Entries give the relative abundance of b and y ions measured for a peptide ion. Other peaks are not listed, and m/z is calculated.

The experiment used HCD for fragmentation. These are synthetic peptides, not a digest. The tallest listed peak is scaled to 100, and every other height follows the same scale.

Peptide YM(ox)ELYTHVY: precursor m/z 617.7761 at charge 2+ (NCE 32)
```
m/z 182.081 h 30 annotation y1
m/z 281.150 h 28 annotation y2
m/z 311.106 h 100 annotation b2
m/z 418.208 h 74 annotation y3
m/z 440.149 h 69 annotation b3
m/z 477.705 h 38 annotation b7++
m/z 519.256 h 51 annotation y4
m/z 527.239 h 6 annotation b8++
m/z 536.244 h 15 annotation y8++
m/z 553.233 h 23 annotation b4
m/z 682.320 h 60 annotation y5
m/z 795.404 h 42 annotation y6
m/z 817.344 h 15 annotation b6
m/z 924.446 h 88 annotation y7
m/z 954.403 h 10 annotation b7
m/z 1071.482 h 30 annotation y8
```

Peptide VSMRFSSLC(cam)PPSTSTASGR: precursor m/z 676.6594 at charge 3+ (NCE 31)
```
m/z 175.119 h 3 annotation y1
m/z 187.108 h 1 annotation b2
m/z 232.140 h 1 annotation y2
m/z 318.148 h 1 annotation b3
m/z 319.172 h 1 annotation y3
m/z 390.210 h 3 annotation y4
m/z 432.215 h 17 annotation y9++
m/z 474.249 h 1 annotation b4
m/z 480.741 h 100 annotation y10++
m/z 491.257 h 5 annotation y5
m/z 560.756 h 2 annotation y11++
m/z 578.289 h 7 annotation y6
m/z 583.278 h 1 annotation b10++
m/z 679.337 h 10 annotation y7
m/z 708.350 h 1 annotation b6
m/z 766.369 h 13 annotation y8
m/z 795.382 h 10 annotation b7
m/z 863.422 h 40 annotation y9
m/z 908.466 h 26 annotation b8
m/z 960.474 h 45 annotation y10
m/z 964.951 h 1 annotation y18++
m/z 1068.496 h 32 annotation b9
m/z 1120.505 h 1 annotation y11
```

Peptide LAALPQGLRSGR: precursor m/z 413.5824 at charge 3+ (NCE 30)
```
m/z 175.119 h 3 annotation y1
m/z 185.128 h 25 annotation b2
m/z 232.140 h 1 annotation y2
m/z 256.166 h 11 annotation b3
m/z 319.172 h 1 annotation y3
m/z 323.193 h 1 annotation y6++
m/z 387.222 h 2 annotation y7++
m/z 435.749 h 90 annotation y8++
m/z 475.274 h 1 annotation y4
m/z 492.291 h 19 annotation y9++
m/z 527.809 h 100 annotation y10++
m/z 563.328 h 69 annotation y11++
m/z 645.379 h 2 annotation y6
m/z 773.438 h 1 annotation y7
m/z 870.490 h 5 annotation y8
```

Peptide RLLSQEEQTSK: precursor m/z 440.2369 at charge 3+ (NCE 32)
```
m/z 147.113 h 17 annotation y1
m/z 192.142 h 1 annotation b3++
m/z 234.145 h 32 annotation y2
m/z 235.658 h 3 annotation b4++
m/z 270.192 h 60 annotation b2
m/z 335.193 h 38 annotation y3
m/z 364.208 h 1 annotation b6++
m/z 383.277 h 100 annotation b3
m/z 463.251 h 21 annotation y4
m/z 470.309 h 53 annotation b4
m/z 592.294 h 40 annotation y5
m/z 598.367 h 40 annotation b5
m/z 721.336 h 42 annotation y6
m/z 727.410 h 14 annotation b6
m/z 849.395 h 2 annotation y7
m/z 856.452 h 3 annotation b7
m/z 936.427 h 1 annotation y8
```

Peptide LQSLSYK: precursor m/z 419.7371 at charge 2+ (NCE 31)
```
m/z 147.113 h 20 annotation y1
m/z 242.150 h 26 annotation b2
m/z 299.166 h 1 annotation y5++
m/z 310.176 h 21 annotation y2
m/z 329.182 h 5 annotation b3
m/z 397.208 h 33 annotation y3
m/z 510.292 h 10 annotation y4
m/z 597.324 h 100 annotation y5
m/z 725.383 h 33 annotation y6
```

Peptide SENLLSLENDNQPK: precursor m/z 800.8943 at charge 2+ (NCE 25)
```
m/z 147.113 h 1 annotation y1
m/z 217.082 h 6 annotation b2
m/z 244.166 h 25 annotation y2
m/z 331.125 h 28 annotation b3
m/z 372.224 h 2 annotation y3
m/z 444.209 h 38 annotation b4
m/z 486.267 h 5 annotation y4
m/z 557.293 h 22 annotation b5
m/z 579.293 h 2 annotation y10++
m/z 601.294 h 4 annotation y5
m/z 635.836 h 1 annotation y11++
m/z 644.325 h 7 annotation b6
m/z 692.857 h 4 annotation y12++
m/z 715.337 h 17 annotation y6
m/z 757.409 h 3 annotation b7
m/z 844.380 h 38 annotation y7
m/z 886.452 h 3 annotation b8
m/z 957.464 h 27 annotation y8
m/z 1000.495 h 1 annotation b9
m/z 1044.496 h 100 annotation y9
m/z 1115.521 h 1 annotation b10
m/z 1157.580 h 40 annotation y10
m/z 1229.564 h 1 annotation b11
m/z 1270.664 h 6 annotation y11
m/z 1357.623 h 6 annotation b12
m/z 1384.707 h 2 annotation y12
```

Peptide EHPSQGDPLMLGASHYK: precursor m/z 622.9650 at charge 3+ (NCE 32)
```
m/z 147.113 h 8 annotation y1
m/z 267.109 h 33 annotation b2
m/z 310.176 h 9 annotation y2
m/z 376.154 h 12 annotation b7++
m/z 388.208 h 12 annotation y7++
m/z 424.680 h 26 annotation b8++
m/z 447.235 h 14 annotation y3
m/z 481.222 h 9 annotation b9++
m/z 534.267 h 13 annotation y4
m/z 558.797 h 9 annotation y10++
m/z 579.252 h 3 annotation b5
m/z 605.304 h 12 annotation y5
m/z 662.326 h 100 annotation y6
m/z 751.301 h 54 annotation b7
m/z 775.410 h 79 annotation y7
m/z 800.893 h 15 annotation y15++
m/z 848.353 h 15 annotation b8
m/z 906.450 h 50 annotation y8
m/z 961.437 h 48 annotation b9
m/z 1019.534 h 6 annotation y9
m/z 1092.478 h 17 annotation b10
m/z 1116.587 h 19 annotation y10
```

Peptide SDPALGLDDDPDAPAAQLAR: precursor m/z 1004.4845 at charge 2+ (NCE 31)
```
m/z 175.119 h 9 annotation y1
m/z 203.066 h 2 annotation b2
m/z 246.156 h 7 annotation y2
m/z 300.119 h 12 annotation b3
m/z 359.240 h 7 annotation y3
m/z 371.156 h 41 annotation b4
m/z 484.240 h 29 annotation b5
m/z 487.299 h 9 annotation y4
m/z 541.262 h 20 annotation b6
m/z 558.336 h 7 annotation y5
m/z 629.373 h 8 annotation y6
m/z 654.346 h 16 annotation b7
m/z 726.426 h 52 annotation y7
m/z 769.373 h 2 annotation b8
m/z 819.410 h 7 annotation y16++
m/z 903.455 h 35 annotation y18++
m/z 912.490 h 5 annotation y9
m/z 999.427 h 2 annotation b10
m/z 1009.543 h 100 annotation y10
m/z 1124.569 h 15 annotation y11
m/z 1239.596 h 16 annotation y12
m/z 1282.543 h 2 annotation b13
m/z 1354.623 h 35 annotation y13
m/z 1467.707 h 13 annotation y14
m/z 1524.729 h 47 annotation y15
m/z 1637.813 h 9 annotation y16
m/z 1708.850 h 2 annotation y17
```

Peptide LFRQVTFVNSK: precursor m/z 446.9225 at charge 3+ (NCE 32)
```
m/z 147.113 h 29 annotation y1
m/z 209.134 h 1 annotation b3++
m/z 224.132 h 1 annotation y4++
m/z 234.145 h 65 annotation y2
m/z 261.160 h 7 annotation b2
m/z 273.163 h 14 annotation b4++
m/z 297.666 h 4 annotation y5++
m/z 322.698 h 2 annotation b5++
m/z 348.188 h 100 annotation y3
m/z 348.190 h 100 annotation y6++
m/z 373.221 h 6 annotation b6++
m/z 417.261 h 30 annotation b3
m/z 447.256 h 79 annotation y4
m/z 539.804 h 25 annotation y9++
m/z 545.319 h 55 annotation b4
m/z 594.325 h 81 annotation y5
m/z 596.827 h 1 annotation b10++
m/z 613.338 h 66 annotation y10++
m/z 644.388 h 29 annotation b5
m/z 695.372 h 38 annotation y6
m/z 745.436 h 11 annotation b6
m/z 794.441 h 3 annotation y7
m/z 892.504 h 5 annotation b7
m/z 922.499 h 1 annotation y8
```

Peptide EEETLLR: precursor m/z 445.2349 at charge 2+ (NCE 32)
```
m/z 175.119 h 73 annotation y1
m/z 251.671 h 2 annotation y4++
m/z 259.092 h 11 annotation b2
m/z 288.203 h 99 annotation y2
m/z 388.135 h 1 annotation b3
m/z 401.287 h 73 annotation y3
m/z 502.335 h 97 annotation y4
m/z 631.377 h 100 annotation y5
m/z 760.420 h 13 annotation y6
```

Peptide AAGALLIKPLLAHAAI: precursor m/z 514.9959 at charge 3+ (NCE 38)
```
m/z 132.102 h 16 annotation y1
m/z 143.081 h 100 annotation b2
m/z 200.103 h 88 annotation b3
m/z 203.139 h 8 annotation y2
m/z 271.140 h 22 annotation b4
m/z 274.176 h 3 annotation y3
m/z 384.224 h 10 annotation b5
m/z 403.250 h 9 annotation y8++
m/z 411.235 h 33 annotation y4
m/z 467.298 h 11 annotation y9++
m/z 482.272 h 14 annotation y5
m/z 497.308 h 5 annotation b6
m/z 523.840 h 1 annotation y10++
m/z 580.382 h 3 annotation y11++
m/z 595.356 h 8 annotation y6
m/z 635.406 h 7 annotation b13++
m/z 636.924 h 3 annotation y12++
m/z 670.924 h 1 annotation b14++
m/z 672.442 h 1 annotation y13++
m/z 700.953 h 3 annotation y14++
m/z 708.440 h 4 annotation y7
m/z 736.472 h 2 annotation y15++
m/z 738.487 h 1 annotation b8
m/z 805.493 h 40 annotation y8
m/z 933.588 h 18 annotation y9
m/z 948.624 h 1 annotation b10
m/z 1046.672 h 9 annotation y10
m/z 1061.708 h 7 annotation b11
m/z 1159.756 h 4 annotation y11
```

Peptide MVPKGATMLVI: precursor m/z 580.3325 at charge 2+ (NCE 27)
```
m/z 132.102 h 22 annotation y1
m/z 231.116 h 29 annotation b2
m/z 231.170 h 36 annotation y2
m/z 408.709 h 8 annotation b8++
m/z 465.251 h 12 annotation b9++
m/z 685.370 h 10 annotation b7
m/z 816.411 h 52 annotation b8
m/z 929.495 h 100 annotation b9
m/z 1028.563 h 13 annotation b10
```